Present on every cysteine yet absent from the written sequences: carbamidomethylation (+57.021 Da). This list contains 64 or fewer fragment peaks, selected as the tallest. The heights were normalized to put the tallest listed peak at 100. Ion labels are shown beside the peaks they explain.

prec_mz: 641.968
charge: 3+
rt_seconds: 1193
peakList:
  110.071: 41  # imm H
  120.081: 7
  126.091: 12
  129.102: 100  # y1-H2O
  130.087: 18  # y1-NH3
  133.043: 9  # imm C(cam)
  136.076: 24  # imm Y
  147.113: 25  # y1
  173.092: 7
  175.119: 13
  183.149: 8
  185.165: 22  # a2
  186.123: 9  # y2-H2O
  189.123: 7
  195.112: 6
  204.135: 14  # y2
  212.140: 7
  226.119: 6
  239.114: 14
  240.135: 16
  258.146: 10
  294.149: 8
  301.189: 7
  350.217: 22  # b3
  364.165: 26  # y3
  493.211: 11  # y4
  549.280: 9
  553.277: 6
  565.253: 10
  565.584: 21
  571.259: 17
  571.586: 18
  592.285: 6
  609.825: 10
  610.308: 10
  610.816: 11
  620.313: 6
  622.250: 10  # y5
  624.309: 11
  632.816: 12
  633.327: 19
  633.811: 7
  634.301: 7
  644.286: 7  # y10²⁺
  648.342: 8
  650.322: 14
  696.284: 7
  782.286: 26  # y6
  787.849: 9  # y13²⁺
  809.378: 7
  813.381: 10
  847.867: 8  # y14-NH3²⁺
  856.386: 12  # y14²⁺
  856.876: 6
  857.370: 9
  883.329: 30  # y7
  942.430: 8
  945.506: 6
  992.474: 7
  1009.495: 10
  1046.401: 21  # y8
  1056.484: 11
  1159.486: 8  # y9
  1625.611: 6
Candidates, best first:
- IVHTGEKLYTCEECGK: 99%
Modified residues: only the fixed ones
Matched intensity: 52%

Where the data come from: Experimental condition: run type: standard. MS/MS fragmentation: HCD. The peptides are synthetic standards.